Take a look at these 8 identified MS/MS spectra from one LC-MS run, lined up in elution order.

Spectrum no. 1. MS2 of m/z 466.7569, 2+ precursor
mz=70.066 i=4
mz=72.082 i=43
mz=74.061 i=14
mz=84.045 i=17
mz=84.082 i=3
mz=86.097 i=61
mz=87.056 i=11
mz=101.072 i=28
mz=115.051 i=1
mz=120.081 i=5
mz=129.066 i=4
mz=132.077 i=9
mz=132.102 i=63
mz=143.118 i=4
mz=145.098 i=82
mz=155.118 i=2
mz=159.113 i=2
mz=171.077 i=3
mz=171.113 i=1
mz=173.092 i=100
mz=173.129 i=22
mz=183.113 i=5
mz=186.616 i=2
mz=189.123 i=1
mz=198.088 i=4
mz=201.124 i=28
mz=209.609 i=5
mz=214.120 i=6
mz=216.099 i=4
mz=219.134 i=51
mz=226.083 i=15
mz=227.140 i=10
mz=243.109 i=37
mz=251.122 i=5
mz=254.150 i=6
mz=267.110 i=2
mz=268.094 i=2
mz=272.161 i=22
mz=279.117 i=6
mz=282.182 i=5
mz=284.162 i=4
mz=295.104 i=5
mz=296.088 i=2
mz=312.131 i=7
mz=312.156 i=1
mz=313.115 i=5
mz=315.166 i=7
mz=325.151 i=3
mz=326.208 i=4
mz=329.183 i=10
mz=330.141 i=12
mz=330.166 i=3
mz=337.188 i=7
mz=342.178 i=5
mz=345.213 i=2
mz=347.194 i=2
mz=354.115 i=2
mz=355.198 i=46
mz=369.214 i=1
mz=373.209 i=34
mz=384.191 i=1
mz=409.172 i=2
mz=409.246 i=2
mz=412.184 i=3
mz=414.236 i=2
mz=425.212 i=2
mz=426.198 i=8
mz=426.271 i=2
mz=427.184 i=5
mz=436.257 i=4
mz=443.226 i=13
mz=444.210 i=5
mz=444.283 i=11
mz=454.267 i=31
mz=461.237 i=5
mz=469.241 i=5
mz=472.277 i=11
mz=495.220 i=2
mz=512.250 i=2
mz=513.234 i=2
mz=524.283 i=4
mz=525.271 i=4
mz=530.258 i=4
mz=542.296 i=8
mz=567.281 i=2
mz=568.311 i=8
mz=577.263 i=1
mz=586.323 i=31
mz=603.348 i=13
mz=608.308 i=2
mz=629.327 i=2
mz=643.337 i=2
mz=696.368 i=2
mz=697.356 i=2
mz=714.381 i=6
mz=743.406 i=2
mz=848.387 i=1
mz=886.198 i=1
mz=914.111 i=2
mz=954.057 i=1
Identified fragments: {"y1": 132.102, "y2": 219.134, "y3": 347.194, "y4": 461.237, "b2": 173.092, "b3": 272.161, "b4": 373.209, "b5": 472.277, "b6": 586.323, "b7": 714.381, "y2-18": 201.124, "y3-18": 329.183, "y3-17": 330.166, "y4-18": 443.226, "y4-17": 444.210, "y5-18": 542.296, "y6-18": 643.337, "b3-18": 254.150, "b4-18": 355.198, "b5-18": 454.267, "b6-18": 568.311, "b7-18": 696.368, "b7-17": 697.356, "a1": 74.061, "a2": 145.098, "a4": 345.213, "a5": 444.283, "internal AV-28": 143.118, "internal AV": 171.113, "internal QS-18": 198.088, "internal VN": 214.120, "internal QS": 216.099, "internal NQ": 243.109, "internal NQS-18": 312.131, "internal TVN": 315.166, "internal NQS": 330.141, "internal VNQ": 342.178, "internal VTVN": 414.236, "immonium V": 72.082, "immonium Q-17": 84.045, "immonium L/I": 86.097, "immonium N": 87.056, "immonium Q": 101.072}
Candidate peptides: {"TAVTVNQSL": "near certain"}
PTMs: none | Theoretical neutral mass: 931.4975 Da | Protein: Keratin, type II cytoskeletal 8 (KRT8, P05787) | Residues: 64-72 | Species: Homo sapiens | Measured neutral mass: 931.499 Da

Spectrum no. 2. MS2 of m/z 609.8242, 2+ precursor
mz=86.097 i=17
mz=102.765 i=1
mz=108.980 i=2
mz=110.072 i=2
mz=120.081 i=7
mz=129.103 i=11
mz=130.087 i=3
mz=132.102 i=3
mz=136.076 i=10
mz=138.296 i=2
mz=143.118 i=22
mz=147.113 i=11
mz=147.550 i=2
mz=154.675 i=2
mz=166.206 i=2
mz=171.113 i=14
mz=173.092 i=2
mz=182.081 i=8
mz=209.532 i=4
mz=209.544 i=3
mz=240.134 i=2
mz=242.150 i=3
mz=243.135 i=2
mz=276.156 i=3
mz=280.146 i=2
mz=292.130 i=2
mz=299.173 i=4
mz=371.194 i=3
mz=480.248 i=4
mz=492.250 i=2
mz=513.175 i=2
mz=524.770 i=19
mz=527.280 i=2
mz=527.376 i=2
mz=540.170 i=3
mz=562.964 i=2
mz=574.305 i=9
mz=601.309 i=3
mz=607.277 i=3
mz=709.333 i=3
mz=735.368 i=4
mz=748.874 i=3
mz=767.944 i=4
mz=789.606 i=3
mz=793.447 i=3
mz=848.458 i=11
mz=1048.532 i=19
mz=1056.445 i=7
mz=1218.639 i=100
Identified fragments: {"y1": 147.113, "y2": 276.156, "y4": 492.250, "y5": 607.277, "y6": 735.368, "y7": 848.458, "y9": 1048.532, "y9^2+": 524.770, "y10^2+": 574.305, "b2": 171.113, "b3": 242.150, "b4": 371.194, "y1-18": 129.103, "y1-17": 130.087, "y8-18^2+": 480.248, "a2": 143.118, "parent-17^2+": 601.309, "parent": 1218.639, "internal EL": 243.135, "immonium L/I": 86.097}
Candidate peptides: {"AVAELKDCIEK": "near certain"}
PTMs: none | Theoretical neutral mass: 1217.6326 Da | Protein: RWD domain-containing protein 2B (RWDD2B, P57060) | Residues: 63-73 | Species: Homo sapiens | Measured neutral mass: 1217.634 Da

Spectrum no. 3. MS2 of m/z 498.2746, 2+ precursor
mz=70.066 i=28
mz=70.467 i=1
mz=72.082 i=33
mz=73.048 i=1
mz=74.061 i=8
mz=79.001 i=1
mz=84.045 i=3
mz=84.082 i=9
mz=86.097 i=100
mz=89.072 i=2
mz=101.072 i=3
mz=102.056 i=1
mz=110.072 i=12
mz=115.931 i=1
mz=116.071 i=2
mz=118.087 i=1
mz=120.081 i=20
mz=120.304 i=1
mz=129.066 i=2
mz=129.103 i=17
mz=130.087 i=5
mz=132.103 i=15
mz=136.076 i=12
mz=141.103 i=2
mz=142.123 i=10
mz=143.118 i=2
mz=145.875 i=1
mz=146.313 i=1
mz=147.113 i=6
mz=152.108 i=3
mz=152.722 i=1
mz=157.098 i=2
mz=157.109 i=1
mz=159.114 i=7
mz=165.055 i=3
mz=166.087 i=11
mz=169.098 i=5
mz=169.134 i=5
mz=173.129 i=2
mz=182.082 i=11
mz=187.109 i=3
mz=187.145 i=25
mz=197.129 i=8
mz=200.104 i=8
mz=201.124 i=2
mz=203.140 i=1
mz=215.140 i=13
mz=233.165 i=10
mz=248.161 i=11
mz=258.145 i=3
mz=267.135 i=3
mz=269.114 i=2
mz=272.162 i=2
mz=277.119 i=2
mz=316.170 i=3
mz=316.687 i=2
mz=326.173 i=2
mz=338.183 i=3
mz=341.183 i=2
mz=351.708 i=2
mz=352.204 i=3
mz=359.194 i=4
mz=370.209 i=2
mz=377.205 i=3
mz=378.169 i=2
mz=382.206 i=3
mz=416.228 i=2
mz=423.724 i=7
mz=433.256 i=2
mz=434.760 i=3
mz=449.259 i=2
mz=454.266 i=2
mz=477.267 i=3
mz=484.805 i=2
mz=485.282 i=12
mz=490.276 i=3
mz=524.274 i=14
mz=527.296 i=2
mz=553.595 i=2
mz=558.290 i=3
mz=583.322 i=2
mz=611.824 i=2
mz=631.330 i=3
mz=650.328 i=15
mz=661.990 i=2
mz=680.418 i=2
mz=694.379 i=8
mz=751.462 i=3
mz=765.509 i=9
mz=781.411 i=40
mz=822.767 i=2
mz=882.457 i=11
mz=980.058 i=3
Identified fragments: {"y1": 147.113, "y2": 248.161, "y3": 377.205, "y4": 524.274, "y6": 694.379, "y7": 781.411, "y8": 882.457, "b2": 215.140, "b4": 359.194, "y1-18": 129.103, "y1-17": 130.087, "y7-18^2+": 382.206, "b2-18": 197.129, "b4-18": 341.183, "b5-18": 454.266, "a2": 187.145, "internal SGI": 258.145, "internal FE": 277.119, "internal FET": 378.169, "immonium T": 74.061, "immonium E-18": 84.045, "immonium K-17": 84.082, "immonium L/I": 86.097, "immonium E": 102.056, "immonium F": 120.081}
Candidate peptides: {"LTSGIFETK": "near certain"}
PTMs: none | Theoretical neutral mass: 994.5335 Da | Protein: Guanine nucleotide-binding protein G(s) subunit alpha isoforms short (GNAS, P63092) | Residues: 203-211 | Species: Homo sapiens | Measured neutral mass: 994.535 Da

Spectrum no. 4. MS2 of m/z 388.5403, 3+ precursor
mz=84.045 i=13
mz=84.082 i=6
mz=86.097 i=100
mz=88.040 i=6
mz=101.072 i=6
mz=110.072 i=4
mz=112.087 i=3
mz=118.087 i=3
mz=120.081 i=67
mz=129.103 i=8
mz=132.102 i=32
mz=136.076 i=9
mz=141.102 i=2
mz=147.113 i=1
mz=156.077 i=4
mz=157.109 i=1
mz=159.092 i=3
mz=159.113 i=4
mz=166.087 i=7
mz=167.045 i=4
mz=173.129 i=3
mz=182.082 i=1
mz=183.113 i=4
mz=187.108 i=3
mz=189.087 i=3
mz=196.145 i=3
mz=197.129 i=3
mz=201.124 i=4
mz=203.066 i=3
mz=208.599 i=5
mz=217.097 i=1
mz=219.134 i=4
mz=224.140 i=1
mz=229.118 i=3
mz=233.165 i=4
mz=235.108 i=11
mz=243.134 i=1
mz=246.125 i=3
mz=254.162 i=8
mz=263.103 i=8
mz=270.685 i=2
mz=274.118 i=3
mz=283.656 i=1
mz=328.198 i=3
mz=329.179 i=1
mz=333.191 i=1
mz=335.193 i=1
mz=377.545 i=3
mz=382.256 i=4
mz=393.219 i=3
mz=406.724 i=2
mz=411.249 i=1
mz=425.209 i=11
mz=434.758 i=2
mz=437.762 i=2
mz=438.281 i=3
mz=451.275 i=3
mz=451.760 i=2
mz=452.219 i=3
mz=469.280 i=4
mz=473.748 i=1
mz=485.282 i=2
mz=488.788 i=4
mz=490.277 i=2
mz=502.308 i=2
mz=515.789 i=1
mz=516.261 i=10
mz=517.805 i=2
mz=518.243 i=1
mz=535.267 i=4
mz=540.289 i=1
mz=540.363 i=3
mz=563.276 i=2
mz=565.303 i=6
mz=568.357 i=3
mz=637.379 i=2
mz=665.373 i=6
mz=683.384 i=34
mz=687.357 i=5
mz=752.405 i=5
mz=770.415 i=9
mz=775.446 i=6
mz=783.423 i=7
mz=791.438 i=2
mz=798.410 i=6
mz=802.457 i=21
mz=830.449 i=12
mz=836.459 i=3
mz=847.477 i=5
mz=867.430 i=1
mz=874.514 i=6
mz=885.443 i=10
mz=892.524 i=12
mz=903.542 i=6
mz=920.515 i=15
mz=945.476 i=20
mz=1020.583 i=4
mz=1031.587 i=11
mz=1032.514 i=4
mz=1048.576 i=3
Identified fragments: {"y1": 132.102, "y2": 219.134, "b2": 254.162, "b3": 382.256, "b4": 469.280, "b5": 568.357, "b6": 683.384, "b7": 830.449, "b8": 945.476, "b9": 1032.514, "y2-18": 201.124, "b4-18": 451.275, "b6-18": 665.373, "b6-18^2+": 333.191, "b7-18^2+": 406.724, "a5": 540.363, "a7": 802.457, "internal SV-28": 159.113, "internal SV": 187.108, "internal DS": 203.066, "internal DF-28": 235.108, "internal DF": 263.103, "immonium K-17": 84.082, "immonium L/I": 86.097, "immonium D": 88.040, "immonium R-17": 112.087, "immonium F": 120.081}
Candidate peptides: {"RPKSVDFDSL": "near certain"}
PTMs: none | Theoretical neutral mass: 1162.5982 Da | Protein: CD2-associated protein (CD2AP, Q9Y5K6) | Residues: 455-464 | Species: Homo sapiens | Measured neutral mass: 1162.599 Da

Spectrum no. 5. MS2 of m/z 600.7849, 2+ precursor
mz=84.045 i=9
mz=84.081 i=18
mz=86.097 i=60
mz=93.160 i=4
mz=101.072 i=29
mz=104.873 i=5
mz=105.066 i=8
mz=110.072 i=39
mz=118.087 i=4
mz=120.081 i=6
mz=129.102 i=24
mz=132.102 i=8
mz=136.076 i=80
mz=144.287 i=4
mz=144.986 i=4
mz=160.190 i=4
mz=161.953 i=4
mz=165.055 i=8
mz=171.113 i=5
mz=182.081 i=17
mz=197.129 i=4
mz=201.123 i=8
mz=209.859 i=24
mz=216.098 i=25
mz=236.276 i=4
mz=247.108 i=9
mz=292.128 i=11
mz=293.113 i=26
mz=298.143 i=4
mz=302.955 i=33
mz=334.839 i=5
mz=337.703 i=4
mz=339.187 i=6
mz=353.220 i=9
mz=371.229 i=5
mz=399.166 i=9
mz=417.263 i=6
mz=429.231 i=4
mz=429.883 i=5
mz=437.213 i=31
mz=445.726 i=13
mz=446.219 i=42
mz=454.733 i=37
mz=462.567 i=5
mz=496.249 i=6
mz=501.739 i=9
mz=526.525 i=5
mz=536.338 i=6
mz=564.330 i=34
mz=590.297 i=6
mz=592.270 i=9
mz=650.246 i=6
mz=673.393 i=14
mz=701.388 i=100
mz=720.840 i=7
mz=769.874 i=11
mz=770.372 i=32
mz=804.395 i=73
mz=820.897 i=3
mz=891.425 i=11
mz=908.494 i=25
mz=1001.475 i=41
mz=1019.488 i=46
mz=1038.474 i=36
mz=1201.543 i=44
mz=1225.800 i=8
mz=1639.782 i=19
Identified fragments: {"y1": 182.081, "b3": 417.263, "b4": 564.330, "b5": 701.388, "b6": 804.395, "b7": 891.425, "b7^2+": 446.219, "b8": 1019.488, "y2-18": 292.128, "y2-17": 293.113, "b7-18^2+": 437.213, "b8-18": 1001.475, "b8-17^2+": 501.739, "a4": 536.338, "a5": 673.393, "parent-17^2+": 592.270, "internal SQ": 216.098, "immonium Q-17": 84.045, "immonium L/I": 86.097, "immonium Q": 101.072, "immonium H": 110.072, "immonium F": 120.081, "immonium Y": 136.076}
Candidate peptides: {"RLFFHCSQY": "near certain"}
PTMs: none | Theoretical neutral mass: 1199.5546 Da | Protein: Cold shock domain-containing protein E1 (CSDE1, O75534) | Residues: 48-56 | Species: Homo sapiens | Measured neutral mass: 1199.555 Da

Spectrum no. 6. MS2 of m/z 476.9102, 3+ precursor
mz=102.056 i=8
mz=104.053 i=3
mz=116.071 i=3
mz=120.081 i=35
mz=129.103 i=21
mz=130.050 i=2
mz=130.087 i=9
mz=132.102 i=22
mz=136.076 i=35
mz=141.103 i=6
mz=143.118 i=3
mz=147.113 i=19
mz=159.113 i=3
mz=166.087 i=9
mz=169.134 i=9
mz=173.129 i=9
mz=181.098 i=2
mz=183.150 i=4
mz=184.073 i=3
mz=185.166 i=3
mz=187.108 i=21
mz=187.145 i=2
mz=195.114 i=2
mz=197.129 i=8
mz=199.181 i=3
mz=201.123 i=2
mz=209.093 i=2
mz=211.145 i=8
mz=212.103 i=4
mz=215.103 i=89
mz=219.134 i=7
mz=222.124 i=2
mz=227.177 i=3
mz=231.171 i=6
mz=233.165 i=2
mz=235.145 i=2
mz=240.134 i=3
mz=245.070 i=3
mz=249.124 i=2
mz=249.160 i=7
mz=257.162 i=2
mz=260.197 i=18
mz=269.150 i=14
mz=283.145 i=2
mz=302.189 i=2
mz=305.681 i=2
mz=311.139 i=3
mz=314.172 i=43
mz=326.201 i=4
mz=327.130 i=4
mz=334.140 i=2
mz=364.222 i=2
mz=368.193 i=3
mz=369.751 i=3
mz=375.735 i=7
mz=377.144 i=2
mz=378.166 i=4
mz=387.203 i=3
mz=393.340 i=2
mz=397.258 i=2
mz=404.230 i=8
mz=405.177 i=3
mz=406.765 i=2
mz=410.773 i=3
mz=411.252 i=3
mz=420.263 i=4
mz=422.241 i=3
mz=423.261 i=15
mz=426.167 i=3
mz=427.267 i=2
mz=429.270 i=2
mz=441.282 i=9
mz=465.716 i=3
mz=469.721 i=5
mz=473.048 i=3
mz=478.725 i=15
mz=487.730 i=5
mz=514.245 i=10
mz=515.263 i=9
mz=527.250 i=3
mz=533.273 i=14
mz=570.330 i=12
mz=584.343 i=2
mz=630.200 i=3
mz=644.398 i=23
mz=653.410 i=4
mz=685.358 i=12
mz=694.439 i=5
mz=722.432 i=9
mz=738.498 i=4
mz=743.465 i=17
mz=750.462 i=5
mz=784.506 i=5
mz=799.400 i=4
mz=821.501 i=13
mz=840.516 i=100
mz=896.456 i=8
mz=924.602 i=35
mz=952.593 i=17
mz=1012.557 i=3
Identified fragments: {"y1": 147.113, "y2": 260.197, "y3": 423.261, "y4": 570.330, "y5": 685.358, "y6": 799.400, "y7": 896.456, "b2": 257.162, "b3": 404.230, "b4": 533.273, "y1-18": 129.103, "y1-17": 130.087, "b2-17": 240.134, "b3-17": 387.203, "b4-18": 515.263, "internal PND": 327.130, "internal NDF": 377.144, "internal QFE": 405.177, "internal DFY": 426.167, "immonium E": 102.056, "immonium F": 120.081, "immonium Y": 136.076}
Candidate peptides: {"KQFEPNDFYLK": "near certain"}
PTMs: none | Theoretical neutral mass: 1427.7085 Da | Protein: Activity-dependent neuroprotector homeobox protein (ADNP, Q9H2P0) | Residues: 39-49 | Species: Homo sapiens | Measured neutral mass: 1427.709 Da

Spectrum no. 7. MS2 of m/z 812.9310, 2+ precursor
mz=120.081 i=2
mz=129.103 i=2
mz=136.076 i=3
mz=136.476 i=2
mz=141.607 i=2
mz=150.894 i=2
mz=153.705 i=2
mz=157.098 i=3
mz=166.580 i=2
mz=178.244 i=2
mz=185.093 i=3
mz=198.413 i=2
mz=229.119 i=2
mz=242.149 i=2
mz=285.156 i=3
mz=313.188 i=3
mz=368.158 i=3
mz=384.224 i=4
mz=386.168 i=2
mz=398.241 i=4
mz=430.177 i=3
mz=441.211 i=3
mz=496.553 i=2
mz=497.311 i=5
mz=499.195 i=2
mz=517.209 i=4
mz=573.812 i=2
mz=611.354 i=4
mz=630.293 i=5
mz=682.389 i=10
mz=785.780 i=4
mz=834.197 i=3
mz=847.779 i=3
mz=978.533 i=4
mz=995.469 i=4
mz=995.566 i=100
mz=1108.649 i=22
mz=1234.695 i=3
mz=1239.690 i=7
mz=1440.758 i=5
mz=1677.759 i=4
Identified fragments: {"y9": 995.566, "y10": 1108.649, "y11": 1239.690, "y13": 1440.758, "b2": 185.093, "b4": 386.168, "b5": 517.209, "b6": 630.293, "y9-17": 978.533, "b4-18": 368.158, "b5-18": 499.195, "a2": 157.098, "internal PSNM": 430.177, "internal PQTN": 441.211}
Candidate peptides: {"SPSNMLPVRPQTNAL": "very likely"}
PTMs: none | Theoretical neutral mass: 1623.8403 Da | Protein: Clathrin interactor 1 (CLINT1, Q14677) | Residues: 530-544 | Species: Homo sapiens | Measured neutral mass: 1623.847 Da

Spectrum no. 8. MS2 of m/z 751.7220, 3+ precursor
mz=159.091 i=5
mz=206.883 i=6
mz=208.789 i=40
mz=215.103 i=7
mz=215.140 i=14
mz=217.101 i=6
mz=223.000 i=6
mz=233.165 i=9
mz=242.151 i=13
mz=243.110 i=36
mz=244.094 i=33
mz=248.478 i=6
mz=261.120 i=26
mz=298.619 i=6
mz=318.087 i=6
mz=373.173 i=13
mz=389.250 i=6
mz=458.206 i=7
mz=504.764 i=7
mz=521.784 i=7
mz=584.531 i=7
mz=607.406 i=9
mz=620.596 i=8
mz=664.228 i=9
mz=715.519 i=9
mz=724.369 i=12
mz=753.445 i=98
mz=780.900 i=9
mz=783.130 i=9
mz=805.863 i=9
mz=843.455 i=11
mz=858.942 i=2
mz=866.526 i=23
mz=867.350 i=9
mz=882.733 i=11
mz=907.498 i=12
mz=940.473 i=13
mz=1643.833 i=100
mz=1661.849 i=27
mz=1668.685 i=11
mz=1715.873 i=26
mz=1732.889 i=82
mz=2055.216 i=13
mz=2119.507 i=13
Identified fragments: {"y2": 261.120, "b4": 373.173, "b10^2+": 521.784, "b13^2+": 724.369, "b14^2+": 780.900, "b15": 1661.849, "b16": 1732.889, "b17^2+": 940.473, "y2-18": 243.110, "y2-17": 244.094, "b15-18": 1643.833, "b16-17": 1715.873, "internal VD": 215.103, "internal LT": 215.140, "internal LQ": 242.151}
Candidate peptides: {"ASVDLKNTGREEFLTAFLQN": "very likely"}
PTMs: none | Theoretical neutral mass: 2252.1437 Da | Protein: IgGFc-binding protein (FCGBP, Q9Y6R7) | Residues: 24-43 | Species: Homo sapiens | Measured neutral mass: 2252.144 Da

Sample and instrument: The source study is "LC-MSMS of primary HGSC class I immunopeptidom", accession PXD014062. The sample derives from Homo sapiens. Tumor homogenized in CHAPS lysis buffer; MHC class I peptides immunoprecipitated with W6/32 antibody beads, dried; nano-LC C18 56-min gradient on Q Exactive HF, data-dependent top-20 MS/MS. Conditions of this sample: material: ovarian tumor tissue; clinical group: high-grade serous ovarian carcinoma; extract: MHC class I immunoprecipitated peptides (W6/32). Proteolytic digestion was not part of the sample preparation. The peptides were measured on Q Exactive HF.